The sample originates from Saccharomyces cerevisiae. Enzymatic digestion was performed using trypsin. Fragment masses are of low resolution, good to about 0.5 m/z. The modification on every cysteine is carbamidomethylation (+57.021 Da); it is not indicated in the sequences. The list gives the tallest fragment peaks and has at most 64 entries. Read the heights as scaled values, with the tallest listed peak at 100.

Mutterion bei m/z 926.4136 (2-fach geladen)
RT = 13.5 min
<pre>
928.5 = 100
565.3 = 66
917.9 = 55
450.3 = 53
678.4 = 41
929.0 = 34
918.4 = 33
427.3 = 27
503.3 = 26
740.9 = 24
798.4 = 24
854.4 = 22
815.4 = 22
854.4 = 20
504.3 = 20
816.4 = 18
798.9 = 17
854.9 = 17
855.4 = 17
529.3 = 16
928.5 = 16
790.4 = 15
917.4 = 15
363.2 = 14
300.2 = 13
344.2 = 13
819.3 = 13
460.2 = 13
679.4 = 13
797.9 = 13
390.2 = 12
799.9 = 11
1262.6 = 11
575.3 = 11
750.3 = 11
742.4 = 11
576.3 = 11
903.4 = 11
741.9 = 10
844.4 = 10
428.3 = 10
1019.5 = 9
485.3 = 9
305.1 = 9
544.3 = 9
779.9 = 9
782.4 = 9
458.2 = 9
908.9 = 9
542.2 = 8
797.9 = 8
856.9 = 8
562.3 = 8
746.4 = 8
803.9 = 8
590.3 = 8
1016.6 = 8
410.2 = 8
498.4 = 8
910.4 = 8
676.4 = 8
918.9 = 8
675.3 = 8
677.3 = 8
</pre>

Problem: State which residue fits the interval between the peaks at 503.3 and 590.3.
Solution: The two peaks differ by 87.0; this matches serine (S), residue mass 87.0.

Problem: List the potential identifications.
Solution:
* GSLNMSSCSLHLDSSEK 0.99

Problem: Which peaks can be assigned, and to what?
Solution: y8 928.5; y5 565.3; y4 450.3; y6 678.4; b5 503.3; y13++ 740.9; y15++ 854.4; y7 815.4; prec-H2O++ 917.4; y3 363.2; a4 344.2; b8-H2O 819.3; y6 M+1 679.4; y14++ 797.9; y11 1262.6; b10-H2O 1019.5; b5-H2O 485.3; a6 562.3; b6 590.3; y8-H2O 910.4; y12++ 675.3; b7 677.3